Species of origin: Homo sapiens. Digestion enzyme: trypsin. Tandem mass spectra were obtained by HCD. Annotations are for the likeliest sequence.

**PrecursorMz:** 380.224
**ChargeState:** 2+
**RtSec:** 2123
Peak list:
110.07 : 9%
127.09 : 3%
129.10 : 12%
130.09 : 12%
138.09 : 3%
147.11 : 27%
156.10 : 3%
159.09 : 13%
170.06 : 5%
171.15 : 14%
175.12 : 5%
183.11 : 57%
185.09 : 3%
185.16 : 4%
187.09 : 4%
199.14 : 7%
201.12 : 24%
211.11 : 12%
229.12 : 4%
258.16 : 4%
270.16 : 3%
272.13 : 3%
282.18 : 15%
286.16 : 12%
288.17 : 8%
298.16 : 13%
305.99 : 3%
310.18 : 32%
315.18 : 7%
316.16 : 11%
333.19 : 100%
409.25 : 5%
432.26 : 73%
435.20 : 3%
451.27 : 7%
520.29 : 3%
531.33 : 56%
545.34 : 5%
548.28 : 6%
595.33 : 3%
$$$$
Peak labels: 333.19 [y2+], 432.26 [y3+], 531.33 [y4+], 310.18 [b3-H2O+], 147.11 [y1+], 201.12 [a2+], 171.15 [internal-VV-CO], 159.09 [imm W], 211.11 [b2-H2O+], 129.10 [y1-H2O+], 286.16 [internal-VW], 130.09 [y1-NH3+], 316.16 [y2-NH3+], 315.18 [y2-H2O+], 199.14 [internal-VV], 409.25 [b4-H2O+], 229.12 [b2+], 258.16 [internal-VW-CO], 595.33 [b5-H2O+]
Candidate peptides: {"EVVVWK": "95%"}
PTMs: none | Formula: C37H58N8O9 | Intensity explained: 72% | From protein: Sorting nexin-15 (SNX15, Q9NRS6) | Protein's organism: Homo sapiens | Neutral mass: 758.433 Da | Residues whose order the peaks leave open: E1-V2